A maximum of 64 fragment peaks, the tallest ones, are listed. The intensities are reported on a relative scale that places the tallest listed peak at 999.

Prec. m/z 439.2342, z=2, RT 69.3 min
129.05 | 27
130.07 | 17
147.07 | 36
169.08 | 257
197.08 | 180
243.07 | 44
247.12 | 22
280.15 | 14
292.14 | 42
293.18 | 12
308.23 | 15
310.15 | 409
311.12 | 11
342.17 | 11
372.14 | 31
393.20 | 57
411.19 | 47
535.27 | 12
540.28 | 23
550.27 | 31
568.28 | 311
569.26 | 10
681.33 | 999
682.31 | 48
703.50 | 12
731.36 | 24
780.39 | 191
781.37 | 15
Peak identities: y1+ at 147.07 | y4+ at 568.28 | y5+ at 681.33 | y6+ at 780.39 | b2+ at 197.08 | b6+ at 731.36 | y1-H2O+ at 129.05 | a2+ at 169.08 | a4+ at 411.19 | a5+ at 540.28 | y2+ or b3+ at 310.15 | y4+ 13C at 569.26 | y5+ 13C at 682.31 | y6+ 13C at 781.37
Top hit: PVLEEYK (firm)
Mods: none
Molecular formula: C41H64N8O13
Theoretical neutral mass: 876.4593 Da
Intensity explained: 89%
Backbone bonds with an ion: 4 of 6
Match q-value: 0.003
Measured neutral mass: 876.454 Da
Order taken from the database: E4-Y6

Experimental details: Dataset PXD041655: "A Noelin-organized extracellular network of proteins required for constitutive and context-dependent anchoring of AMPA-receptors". The study's record names Mus musculus and Rattus norvegicus. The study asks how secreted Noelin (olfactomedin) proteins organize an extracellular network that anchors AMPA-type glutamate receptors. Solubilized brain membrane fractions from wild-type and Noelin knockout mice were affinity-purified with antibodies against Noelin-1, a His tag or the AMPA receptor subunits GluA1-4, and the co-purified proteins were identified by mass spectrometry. Experimental condition: method: Orbitrap Elite, nanoLC-MS/MS, CID top-10, positive; genotype: wild type; treatment: affinity purification with anti-His-tag antibody. Digestion protease: trypsin. Fragmentation: CID. The fragment scans are low resolution (about ±0.5 m/z).